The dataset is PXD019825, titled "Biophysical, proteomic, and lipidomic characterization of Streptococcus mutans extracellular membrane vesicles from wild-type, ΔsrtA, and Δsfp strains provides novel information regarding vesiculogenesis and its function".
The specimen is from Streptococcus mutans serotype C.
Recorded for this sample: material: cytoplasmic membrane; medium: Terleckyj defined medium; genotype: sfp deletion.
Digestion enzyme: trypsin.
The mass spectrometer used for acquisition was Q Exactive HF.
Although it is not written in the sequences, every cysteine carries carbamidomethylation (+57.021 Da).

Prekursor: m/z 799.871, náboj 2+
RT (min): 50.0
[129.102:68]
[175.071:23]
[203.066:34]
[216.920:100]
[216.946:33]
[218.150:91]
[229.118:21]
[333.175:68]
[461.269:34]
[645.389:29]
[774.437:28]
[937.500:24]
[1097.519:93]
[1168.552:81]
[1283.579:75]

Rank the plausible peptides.
SDIDACYEALKDAK, probability 99%

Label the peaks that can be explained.
  129.102 y1-H2O
  175.071 a2
  203.066 b2
  218.150 y2
  229.118 internal-DI
  333.175 y3
  461.269 y4
  645.389 y6
  774.437 y7
  937.500 y8
  1097.519 y9
  1168.552 y10
  1283.579 y11